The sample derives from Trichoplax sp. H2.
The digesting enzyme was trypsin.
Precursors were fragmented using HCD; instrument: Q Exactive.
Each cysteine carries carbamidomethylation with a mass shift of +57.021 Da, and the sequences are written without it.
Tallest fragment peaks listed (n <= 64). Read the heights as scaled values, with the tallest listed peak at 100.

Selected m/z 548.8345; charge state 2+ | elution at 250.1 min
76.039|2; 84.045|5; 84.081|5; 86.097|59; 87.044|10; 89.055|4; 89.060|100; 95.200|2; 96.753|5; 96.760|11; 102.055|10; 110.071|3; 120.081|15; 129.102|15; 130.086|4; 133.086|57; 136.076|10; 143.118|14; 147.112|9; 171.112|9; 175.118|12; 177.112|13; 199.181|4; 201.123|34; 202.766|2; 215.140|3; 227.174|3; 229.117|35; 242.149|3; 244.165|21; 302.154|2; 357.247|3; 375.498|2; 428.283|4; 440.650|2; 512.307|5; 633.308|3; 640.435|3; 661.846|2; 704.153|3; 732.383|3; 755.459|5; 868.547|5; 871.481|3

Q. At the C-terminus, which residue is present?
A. It is lysine (K).

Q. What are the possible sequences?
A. VELDVLALPK [almost certain]

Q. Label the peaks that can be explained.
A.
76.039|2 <n/a>; 84.045|5 <immonium E-H2O>; 84.081|5 <immonium K-NH3>; 86.097|59 <immonium L/I>; 87.044|10 <n/a>; 89.055|4 <n/a>; 89.060|100 <n/a>; 95.200|2 <n/a>; 96.753|5 <n/a>; 96.760|11 <n/a>; 102.055|10 <immonium E>; 110.071|3 <n/a>; 120.081|15 <n/a>; 129.102|15 <y1-H2O>; 130.086|4 <y1-NH3>; 133.086|57 <n/a>; 136.076|10 <n/a>; 143.118|14 <n/a>; 147.112|9 <y1>; 171.112|9 <n/a>; 175.118|12 <n/a>; 177.112|13 <n/a>; 199.181|4 <n/a>; 201.123|34 <a2>; 202.766|2 <n/a>; 215.140|3 <n/a>; 227.174|3 <n/a>; 229.117|35 <b2>; 242.149|3 <n/a>; 244.165|21 <y2>; 302.154|2 <n/a>; 357.247|3 <y3>; 375.498|2 <n/a>; 428.283|4 <y4>; 440.650|2 <n/a>; 512.307|5 <n/a>; 633.308|3 <n/a>; 640.435|3 <y6>; 661.846|2 <n/a>; 704.153|3 <n/a>; 732.383|3 <n/a>; 755.459|5 <y7>; 868.547|5 <y8>; 871.481|3 <n/a>

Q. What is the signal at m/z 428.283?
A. The ion at m/z 428.283 is y4, corresponding to the last 4 residues (ALPK), charge 1+.

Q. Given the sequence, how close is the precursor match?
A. The theoretical value, m/z 548.8343, yields a relative error of +0.4 ppm.